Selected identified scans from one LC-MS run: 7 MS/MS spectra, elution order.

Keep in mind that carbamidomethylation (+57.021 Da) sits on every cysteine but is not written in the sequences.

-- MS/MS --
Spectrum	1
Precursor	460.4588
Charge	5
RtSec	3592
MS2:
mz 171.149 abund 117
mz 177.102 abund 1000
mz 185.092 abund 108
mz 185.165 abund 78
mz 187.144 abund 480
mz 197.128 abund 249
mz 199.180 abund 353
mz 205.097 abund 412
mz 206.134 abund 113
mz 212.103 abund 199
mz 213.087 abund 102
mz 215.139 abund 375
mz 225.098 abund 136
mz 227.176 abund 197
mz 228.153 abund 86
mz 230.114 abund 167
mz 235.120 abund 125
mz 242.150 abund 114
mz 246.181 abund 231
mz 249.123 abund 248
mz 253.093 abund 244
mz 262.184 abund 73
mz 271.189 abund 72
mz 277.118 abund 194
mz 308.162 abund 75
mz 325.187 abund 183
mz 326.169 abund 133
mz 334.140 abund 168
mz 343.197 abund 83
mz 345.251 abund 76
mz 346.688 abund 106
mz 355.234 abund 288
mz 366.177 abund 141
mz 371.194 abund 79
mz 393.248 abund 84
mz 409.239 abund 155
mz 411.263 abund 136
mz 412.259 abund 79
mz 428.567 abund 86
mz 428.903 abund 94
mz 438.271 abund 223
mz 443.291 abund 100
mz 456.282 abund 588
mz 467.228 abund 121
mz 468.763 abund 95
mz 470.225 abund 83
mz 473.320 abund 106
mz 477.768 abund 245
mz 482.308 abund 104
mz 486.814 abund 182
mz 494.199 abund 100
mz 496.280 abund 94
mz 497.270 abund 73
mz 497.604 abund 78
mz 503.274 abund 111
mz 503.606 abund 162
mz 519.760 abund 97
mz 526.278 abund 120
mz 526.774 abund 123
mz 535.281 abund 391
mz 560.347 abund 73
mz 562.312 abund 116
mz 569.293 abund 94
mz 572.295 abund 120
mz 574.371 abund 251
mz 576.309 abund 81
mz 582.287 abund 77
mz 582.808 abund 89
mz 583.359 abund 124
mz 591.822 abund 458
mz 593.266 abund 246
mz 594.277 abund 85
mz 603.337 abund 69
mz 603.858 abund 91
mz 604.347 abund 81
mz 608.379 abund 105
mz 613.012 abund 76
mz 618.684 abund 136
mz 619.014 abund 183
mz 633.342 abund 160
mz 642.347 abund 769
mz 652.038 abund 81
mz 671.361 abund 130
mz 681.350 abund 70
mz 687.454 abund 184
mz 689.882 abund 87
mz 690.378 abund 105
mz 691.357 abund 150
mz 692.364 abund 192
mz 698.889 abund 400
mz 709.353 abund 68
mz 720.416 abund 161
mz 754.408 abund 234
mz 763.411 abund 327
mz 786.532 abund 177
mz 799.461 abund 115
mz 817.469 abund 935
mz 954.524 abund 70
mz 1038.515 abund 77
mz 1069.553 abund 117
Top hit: ILQTLGFELTIDHPHTHVVK
Estimated confidence: 99%
Chemical formula: C106H168N28O29 | Calculated mass: 2297.2532 Da | Measured neutral mass: 2297.258 Da
Peaks accounted for:
177.10,internal GF-CO
187.14,internal TL-CO
197.13,internal TL-H2O
199.18,a2+
205.10,internal GF
212.10,internal QT-H2O
215.14,internal TL
225.10,internal DH-CO
227.18,b2+
230.11,internal QT
235.12,internal HP
242.15,internal LQ
246.18,y2+
249.12,internal FE-CO
253.09,internal DH
277.12,internal FE
325.19,internal LQT-H2O
334.14,internal GFE
343.20,internal LQT
345.25,y3+
355.23,b3+
366.18,internal IDH
409.24,y7++
428.57,y11+++
428.90,y11+++ isotope
438.27,b4-H2O+
456.28,b4+
467.23,internal TIDH
468.76,y8-H2O++
477.77,y8++
482.31,y4+
526.28,y9-H2O++
526.77,y9-H2O++ isotope
535.28,y9++
572.30,internal PHTHV
583.36,y5+
591.82,y10++
608.38,b6-H2O+
633.34,y11-H2O++
642.35,y11++
671.36,internal PHTHVV
689.88,y12-H2O++
690.38,y12-NH3++
698.89,y12++
720.42,y6+
754.41,y13-H2O++
763.41,y13++
799.46,y7-H2O+
817.47,y7+
954.52,y8+
1069.55,y9+

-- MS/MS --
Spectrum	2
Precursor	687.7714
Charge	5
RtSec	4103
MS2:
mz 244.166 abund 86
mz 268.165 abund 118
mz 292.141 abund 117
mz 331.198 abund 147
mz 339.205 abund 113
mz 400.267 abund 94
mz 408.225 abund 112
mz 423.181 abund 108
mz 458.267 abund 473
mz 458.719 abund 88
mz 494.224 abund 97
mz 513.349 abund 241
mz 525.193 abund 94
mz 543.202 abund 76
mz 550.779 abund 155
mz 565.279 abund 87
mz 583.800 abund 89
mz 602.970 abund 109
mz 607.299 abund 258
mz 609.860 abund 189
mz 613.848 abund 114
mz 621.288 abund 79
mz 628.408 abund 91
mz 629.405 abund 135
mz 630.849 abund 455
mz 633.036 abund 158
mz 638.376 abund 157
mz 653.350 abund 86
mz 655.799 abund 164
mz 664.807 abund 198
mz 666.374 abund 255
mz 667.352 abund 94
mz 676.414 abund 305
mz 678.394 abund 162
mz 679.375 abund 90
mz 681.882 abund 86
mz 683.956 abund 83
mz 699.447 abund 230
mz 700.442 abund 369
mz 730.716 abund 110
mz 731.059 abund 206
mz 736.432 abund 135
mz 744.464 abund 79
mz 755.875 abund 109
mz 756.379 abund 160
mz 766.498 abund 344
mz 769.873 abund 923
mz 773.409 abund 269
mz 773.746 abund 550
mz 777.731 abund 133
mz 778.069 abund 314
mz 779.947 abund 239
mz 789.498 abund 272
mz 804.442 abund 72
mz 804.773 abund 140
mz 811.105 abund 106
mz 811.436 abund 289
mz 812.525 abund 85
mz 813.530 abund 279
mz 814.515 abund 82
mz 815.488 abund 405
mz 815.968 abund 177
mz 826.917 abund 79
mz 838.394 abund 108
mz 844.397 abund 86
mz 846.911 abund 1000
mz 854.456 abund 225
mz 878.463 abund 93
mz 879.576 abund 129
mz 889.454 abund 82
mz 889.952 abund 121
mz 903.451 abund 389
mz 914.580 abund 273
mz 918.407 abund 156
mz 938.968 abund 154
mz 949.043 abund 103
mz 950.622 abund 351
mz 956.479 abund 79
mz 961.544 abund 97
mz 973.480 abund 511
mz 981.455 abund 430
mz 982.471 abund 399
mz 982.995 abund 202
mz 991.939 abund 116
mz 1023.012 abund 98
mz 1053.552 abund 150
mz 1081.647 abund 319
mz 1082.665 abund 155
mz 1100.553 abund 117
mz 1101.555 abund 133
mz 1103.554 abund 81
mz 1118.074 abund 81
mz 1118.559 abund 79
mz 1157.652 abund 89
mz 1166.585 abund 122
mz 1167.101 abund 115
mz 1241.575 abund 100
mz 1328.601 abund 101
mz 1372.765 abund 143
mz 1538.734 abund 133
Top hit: (ac)-SNPYPRSHPYSPLPGLASVPGHMALPRPGVIK
Estimated confidence: 99%
Chemical formula: C157H244N44O41S | Calculated mass: 3433.8081 Da | Measured neutral mass: 3433.821 Da
Peaks accounted for:
268.17,internal LPG
292.14,internal PGH
339.21,internal PGLA
423.18,internal PGHM
458.27,y13+++
607.30,internal PGHMAL
609.86,y11++
621.29,b10++
633.04,y19+++
638.38,y12++
655.80,b11-H2O++
664.81,b11++
678.39,y13-NH3++
736.43,y14++
766.50,y7+
769.87,b13++
779.95,y15++
838.39,b15-NH3++
844.40,b7+
846.91,b15++
879.58,y8+
903.45,b16++
938.97,b17++
949.04,y19++
950.62,y9+
973.48,b18-H2O++
981.46,b8+
982.47,b18++
1023.01,b19-H2O++
1081.65,y10+
1100.55,b21-NH3++
1241.58,b10+
1328.60,b11+
1372.77,y13+
1538.73,b13+

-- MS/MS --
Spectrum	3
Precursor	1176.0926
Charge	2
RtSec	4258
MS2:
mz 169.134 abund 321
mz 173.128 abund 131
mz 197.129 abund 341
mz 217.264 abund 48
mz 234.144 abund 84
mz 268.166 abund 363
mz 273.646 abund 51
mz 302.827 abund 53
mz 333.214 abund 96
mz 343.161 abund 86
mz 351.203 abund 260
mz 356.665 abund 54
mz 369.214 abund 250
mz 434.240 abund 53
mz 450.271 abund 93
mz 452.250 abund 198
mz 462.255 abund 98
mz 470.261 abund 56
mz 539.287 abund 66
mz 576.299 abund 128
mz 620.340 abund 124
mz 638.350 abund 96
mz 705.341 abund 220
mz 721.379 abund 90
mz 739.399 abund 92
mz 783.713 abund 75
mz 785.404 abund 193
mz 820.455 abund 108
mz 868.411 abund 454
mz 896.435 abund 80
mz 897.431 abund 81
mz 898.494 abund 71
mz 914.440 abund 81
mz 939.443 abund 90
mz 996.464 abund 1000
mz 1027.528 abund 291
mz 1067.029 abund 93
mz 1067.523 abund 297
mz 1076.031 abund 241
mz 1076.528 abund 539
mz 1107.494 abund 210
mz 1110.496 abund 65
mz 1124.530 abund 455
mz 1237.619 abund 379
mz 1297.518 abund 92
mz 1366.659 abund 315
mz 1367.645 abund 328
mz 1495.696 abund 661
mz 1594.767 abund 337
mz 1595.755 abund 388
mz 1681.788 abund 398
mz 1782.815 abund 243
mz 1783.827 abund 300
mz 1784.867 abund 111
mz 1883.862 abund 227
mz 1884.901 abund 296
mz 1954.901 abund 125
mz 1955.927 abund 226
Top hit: TVPVATTSVEELQGAYENEVSK
Estimated confidence: 90%
Chemical formula: C101H163N25O39 | Calculated mass: 2350.1540 Da | Measured neutral mass: 2350.171 Da
Peaks accounted for:
169.13,internal VP-CO
173.13,a2+
197.13,internal VP
234.14,y2+
268.17,internal PVA
333.21,y3+
343.16,internal NEV
369.21,internal PVAT
450.27,b5-H2O+
462.26,y4+
470.26,internal PVATT
576.30,y5+
705.34,y6+
739.40,b8-H2O+
868.41,y7+
939.44,y8+
996.46,y9+
1067.03,y20-H2O++
1067.52,y20-NH3++
1076.03,y20++
1076.53,y20++ isotope
1107.49,y10-NH3+
1124.53,y10+
1237.62,y11+
1366.66,y12+
1495.70,y13+
1594.77,y14+
1681.79,y15+
1782.82,y16+
1783.83,y16+ isotope
1883.86,y17+
1954.90,y18+

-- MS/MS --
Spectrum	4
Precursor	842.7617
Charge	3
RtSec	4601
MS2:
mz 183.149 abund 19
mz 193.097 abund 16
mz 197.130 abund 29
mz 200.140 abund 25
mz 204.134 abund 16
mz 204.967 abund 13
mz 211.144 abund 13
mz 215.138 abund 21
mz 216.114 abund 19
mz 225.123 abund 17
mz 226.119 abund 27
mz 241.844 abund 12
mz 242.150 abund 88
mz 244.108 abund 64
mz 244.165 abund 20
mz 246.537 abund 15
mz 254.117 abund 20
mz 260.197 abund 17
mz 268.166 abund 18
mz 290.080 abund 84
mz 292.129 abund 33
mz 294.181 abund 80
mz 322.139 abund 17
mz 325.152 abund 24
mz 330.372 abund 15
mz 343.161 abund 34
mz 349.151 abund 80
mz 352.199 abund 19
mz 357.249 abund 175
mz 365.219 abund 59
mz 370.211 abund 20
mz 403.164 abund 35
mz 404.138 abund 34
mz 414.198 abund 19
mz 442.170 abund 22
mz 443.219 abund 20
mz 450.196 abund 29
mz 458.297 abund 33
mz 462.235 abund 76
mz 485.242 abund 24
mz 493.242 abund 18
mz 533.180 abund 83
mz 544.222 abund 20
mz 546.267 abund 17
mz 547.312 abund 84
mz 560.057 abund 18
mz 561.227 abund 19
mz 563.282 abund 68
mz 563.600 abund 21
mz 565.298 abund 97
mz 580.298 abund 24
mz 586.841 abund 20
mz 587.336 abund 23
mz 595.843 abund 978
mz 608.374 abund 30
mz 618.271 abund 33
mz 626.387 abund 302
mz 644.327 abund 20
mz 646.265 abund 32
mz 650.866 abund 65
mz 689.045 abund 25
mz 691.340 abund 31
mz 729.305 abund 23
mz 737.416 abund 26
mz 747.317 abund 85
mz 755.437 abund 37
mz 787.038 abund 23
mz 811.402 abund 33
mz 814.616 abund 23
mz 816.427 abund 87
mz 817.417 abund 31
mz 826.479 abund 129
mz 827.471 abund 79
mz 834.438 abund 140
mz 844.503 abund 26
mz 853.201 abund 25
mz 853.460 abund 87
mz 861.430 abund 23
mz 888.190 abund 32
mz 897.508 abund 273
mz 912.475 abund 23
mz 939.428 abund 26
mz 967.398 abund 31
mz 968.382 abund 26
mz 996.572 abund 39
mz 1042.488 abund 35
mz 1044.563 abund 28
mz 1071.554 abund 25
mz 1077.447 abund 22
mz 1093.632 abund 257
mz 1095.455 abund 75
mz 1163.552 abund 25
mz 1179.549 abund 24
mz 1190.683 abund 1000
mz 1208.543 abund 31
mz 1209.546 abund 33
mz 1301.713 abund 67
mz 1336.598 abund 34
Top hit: GWCELTGYQLQPPVAAEPATPLK
Estimated confidence: 99%
Chemical formula: C115H176N28O34S | Calculated mass: 2525.2624 Da | Measured neutral mass: 2525.263 Da
Peaks accounted for:
183.15,internal PL-CO
197.13,internal PV
211.14,internal PL
215.14,internal LT
216.11,a2+
226.12,internal QP
242.15,internal QL
244.11,b2+
260.20,y2+
268.17,internal PVA
290.08,internal CE
292.13,internal YQ
294.18,internal PPV
322.14,internal TGY
349.15,internal GYQ
357.25,y3+
365.22,internal PPVA
370.21,internal QLQ
403.16,internal CEL
404.14,b3+
450.20,internal TGYQ
458.30,y4+
462.24,internal GYQL
533.18,b4+
547.31,y11++
565.30,internal PPVAAE
586.84,y12-H2O++
587.34,y12-NH3++
595.84,y12++
608.37,y6-H2O+
618.27,a5+
626.39,y6+
646.27,b5+
650.87,y13-H2O++
729.31,b6-H2O+
737.42,y7-H2O+
747.32,b6+
755.44,y7+
853.46,y16-NH3++
897.51,y9+
967.40,b8+
996.57,y10+
1077.45,b9-H2O+
1093.63,y11+
1095.46,b9+
1190.68,y12+
1208.54,b10+
1209.55,b10+ isotope
1301.71,y13-NH3+
1336.60,b11+

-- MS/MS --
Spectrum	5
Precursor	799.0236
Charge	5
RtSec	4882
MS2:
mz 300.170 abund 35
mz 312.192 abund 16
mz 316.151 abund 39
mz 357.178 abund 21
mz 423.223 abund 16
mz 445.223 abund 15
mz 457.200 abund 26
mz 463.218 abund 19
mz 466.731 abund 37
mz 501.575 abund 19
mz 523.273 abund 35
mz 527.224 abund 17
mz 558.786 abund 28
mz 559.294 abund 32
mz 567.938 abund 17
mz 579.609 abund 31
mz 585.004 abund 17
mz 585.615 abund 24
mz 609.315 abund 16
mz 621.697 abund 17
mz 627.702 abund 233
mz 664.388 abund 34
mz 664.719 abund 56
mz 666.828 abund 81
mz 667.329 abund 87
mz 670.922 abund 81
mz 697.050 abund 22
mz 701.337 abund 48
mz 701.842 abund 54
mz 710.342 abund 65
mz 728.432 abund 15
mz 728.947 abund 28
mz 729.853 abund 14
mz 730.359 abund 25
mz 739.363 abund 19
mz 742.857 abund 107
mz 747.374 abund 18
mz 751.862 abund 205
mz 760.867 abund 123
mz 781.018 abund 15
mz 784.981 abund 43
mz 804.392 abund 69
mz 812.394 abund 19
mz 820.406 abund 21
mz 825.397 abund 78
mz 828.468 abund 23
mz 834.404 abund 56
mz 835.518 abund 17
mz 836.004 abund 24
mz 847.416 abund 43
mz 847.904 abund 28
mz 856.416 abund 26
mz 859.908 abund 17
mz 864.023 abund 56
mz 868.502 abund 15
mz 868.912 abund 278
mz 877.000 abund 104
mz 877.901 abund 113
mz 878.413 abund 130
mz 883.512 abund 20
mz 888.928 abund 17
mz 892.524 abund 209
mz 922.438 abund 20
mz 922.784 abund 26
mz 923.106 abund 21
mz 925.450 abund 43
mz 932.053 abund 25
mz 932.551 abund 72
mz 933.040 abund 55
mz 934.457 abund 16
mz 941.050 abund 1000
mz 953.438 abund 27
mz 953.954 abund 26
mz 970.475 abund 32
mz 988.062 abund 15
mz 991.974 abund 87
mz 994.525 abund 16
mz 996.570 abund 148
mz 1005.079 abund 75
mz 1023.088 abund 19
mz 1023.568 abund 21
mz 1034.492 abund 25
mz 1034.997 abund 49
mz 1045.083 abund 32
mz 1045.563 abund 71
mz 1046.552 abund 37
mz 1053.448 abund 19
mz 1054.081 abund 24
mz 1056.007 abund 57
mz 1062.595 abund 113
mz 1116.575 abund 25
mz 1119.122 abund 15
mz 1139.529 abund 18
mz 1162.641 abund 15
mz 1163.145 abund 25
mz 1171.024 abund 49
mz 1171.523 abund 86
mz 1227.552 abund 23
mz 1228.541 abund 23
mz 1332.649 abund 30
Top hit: (carb)-PCRPLHQLATDSTFSLDQPGGTLDLTLIRARLQEK
Estimated confidence: 99%
Chemical formula: C172H284N52O55S | Calculated mass: 3990.0745 Da | Measured neutral mass: 3990.082 Da
Peaks accounted for:
316.15,internal SLD
357.18,internal LDQ
457.20,b3+
463.22,internal FSLD
466.73,b7++
523.27,b8++
558.79,b9++
585.62,b15+++
609.32,b10++
627.70,y17+++
666.83,b11++
667.33,b5+
670.92,y11++
701.34,b12-H2O++
701.84,b12-NH3++
710.34,b12++
728.43,y12++
751.86,b13-H2O++
760.87,b13++
784.98,y13++
804.39,b6+
825.40,b14-H2O++
834.40,b14++
864.02,y15++
868.91,b15-H2O++
883.51,y7-NH3+
892.52,y16++
925.45,b16-H2O++
932.05,y17-H2O++
932.55,y17-NH3++
934.46,b16++
941.05,y17++
991.97,b17++
996.57,y18-NH3++
1005.08,y18++
1054.08,y19-NH3++
1056.01,b18++
1062.60,y19++
1116.58,b9+
1119.12,y20++
1162.64,y21++
1163.15,y21++ isotope
1332.65,b11+

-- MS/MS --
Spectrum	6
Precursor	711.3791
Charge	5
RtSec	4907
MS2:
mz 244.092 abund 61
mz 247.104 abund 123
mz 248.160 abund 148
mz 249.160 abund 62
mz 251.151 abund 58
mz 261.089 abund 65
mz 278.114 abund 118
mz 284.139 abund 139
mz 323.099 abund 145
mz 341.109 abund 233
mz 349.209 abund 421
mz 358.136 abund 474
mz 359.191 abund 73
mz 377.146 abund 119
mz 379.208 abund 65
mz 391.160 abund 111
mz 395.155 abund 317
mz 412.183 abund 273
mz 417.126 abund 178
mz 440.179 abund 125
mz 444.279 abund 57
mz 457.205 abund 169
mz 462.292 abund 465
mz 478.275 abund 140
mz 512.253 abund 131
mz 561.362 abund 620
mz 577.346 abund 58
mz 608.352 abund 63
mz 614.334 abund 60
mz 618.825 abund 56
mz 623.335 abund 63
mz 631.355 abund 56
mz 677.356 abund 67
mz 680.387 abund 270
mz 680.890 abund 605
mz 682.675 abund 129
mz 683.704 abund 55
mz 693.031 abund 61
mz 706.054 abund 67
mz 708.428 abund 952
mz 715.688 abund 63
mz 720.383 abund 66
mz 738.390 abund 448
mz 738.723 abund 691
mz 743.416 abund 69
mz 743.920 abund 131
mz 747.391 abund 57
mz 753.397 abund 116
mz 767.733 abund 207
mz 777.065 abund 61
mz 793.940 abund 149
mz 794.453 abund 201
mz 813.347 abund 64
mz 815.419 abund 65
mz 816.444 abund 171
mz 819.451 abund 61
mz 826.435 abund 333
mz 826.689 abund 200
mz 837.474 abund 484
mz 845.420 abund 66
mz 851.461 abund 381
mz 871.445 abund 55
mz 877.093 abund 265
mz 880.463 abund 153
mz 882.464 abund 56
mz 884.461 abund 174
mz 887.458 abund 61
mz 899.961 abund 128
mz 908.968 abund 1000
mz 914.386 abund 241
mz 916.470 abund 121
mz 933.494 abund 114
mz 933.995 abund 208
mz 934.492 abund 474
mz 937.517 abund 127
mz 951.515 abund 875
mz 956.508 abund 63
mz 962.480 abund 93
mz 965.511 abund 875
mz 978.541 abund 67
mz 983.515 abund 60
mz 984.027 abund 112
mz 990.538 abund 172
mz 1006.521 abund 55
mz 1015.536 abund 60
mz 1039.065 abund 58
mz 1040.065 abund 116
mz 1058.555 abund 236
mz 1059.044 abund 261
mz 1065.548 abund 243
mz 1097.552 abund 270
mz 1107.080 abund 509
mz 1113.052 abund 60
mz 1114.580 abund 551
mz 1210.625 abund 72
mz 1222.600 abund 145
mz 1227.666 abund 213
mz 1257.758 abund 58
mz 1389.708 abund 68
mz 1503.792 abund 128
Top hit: (ac)-KLGKIKTLGEDDPWLDDTAAWIERSRQLQK
Estimated confidence: 85%
Alternative assignments: something else (prob. 15%)
Chemical formula: C158H254N44O49 | Calculated mass: 3551.8736 Da | Measured neutral mass: 3551.859 Da
Peaks accounted for:
417.13,internal GEDD
512.25,internal DPWL
738.39,y18+++
738.72,y18+++ isotope
743.42,y12++
793.94,y13++
851.46,y14++
877.09,y22+++
899.96,y15-H2O++
908.97,y15++
956.51,y16-H2O++
965.51,y16++
984.03,b17++
1058.56,y17++
1107.08,y18++

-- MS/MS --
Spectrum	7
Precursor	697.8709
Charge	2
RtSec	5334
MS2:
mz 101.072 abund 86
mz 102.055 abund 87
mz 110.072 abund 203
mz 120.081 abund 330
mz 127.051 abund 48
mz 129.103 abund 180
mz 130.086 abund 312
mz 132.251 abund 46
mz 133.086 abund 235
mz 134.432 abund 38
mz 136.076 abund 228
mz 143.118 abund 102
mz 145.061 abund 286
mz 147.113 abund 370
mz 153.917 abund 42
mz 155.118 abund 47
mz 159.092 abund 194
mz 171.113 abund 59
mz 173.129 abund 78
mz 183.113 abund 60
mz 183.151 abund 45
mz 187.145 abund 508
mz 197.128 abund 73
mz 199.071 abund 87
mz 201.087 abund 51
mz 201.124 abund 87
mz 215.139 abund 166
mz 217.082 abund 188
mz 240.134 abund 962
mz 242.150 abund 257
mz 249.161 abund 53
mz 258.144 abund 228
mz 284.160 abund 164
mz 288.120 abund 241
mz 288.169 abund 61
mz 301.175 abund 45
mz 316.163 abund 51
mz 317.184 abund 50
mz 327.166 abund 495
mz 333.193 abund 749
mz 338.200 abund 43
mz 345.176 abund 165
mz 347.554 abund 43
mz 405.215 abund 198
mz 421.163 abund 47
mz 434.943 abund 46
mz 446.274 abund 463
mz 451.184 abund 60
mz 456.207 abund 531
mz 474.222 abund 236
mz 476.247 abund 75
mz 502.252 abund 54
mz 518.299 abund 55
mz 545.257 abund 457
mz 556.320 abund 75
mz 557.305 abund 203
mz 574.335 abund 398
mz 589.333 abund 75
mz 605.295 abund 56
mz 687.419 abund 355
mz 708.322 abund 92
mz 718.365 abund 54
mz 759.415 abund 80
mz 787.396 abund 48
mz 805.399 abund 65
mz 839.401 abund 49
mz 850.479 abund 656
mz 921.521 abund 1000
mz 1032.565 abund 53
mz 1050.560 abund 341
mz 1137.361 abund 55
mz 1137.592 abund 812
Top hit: (carb)-TLSEAYIQIWK
Estimated confidence: 99%
Chemical formula: C65H99N15O19 | Calculated mass: 1393.7242 Da | Measured neutral mass: 1393.727 Da
Peaks accounted for:
101.07,imm. Q
102.06,imm. E
129.10,y1-H2O+
130.09,y1-NH3+
136.08,imm. Y
145.06,b1+
147.11,y1+
159.09,imm. W
173.13,internal LS-CO
183.11,internal LS-H2O
199.07,internal SE-H2O
201.09,internal EA
201.12,internal LS
217.08,internal SE
240.13,b2-H2O+
242.15,internal IQ
258.14,b2+
288.12,internal SEA
316.16,y2-NH3+
317.18,a3+
327.17,b3-H2O+
333.19,y2+
345.18,b3+
405.22,internal YIQ
446.27,y3+
451.18,internal SEAY
456.21,b4-H2O+
474.22,b4+
476.25,internal AYIQ
518.30,internal YIQI
545.26,b5+
556.32,y4-H2O+
557.31,y4-NH3+
574.34,y4+
687.42,y5+
708.32,b6+
850.48,y6+
921.52,y7+
1050.56,y8+
1137.59,y9+

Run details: Sample organism: Homo sapiens. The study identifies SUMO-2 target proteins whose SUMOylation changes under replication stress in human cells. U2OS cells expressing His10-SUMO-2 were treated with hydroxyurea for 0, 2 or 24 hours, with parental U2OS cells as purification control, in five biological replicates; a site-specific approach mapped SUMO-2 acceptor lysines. Sample conditions: strain: U2OS; treatment: untreated; time: 0 h; extract: His10-SUMO-2 conjugate purification (denaturing). Fragmentation mode: HCD.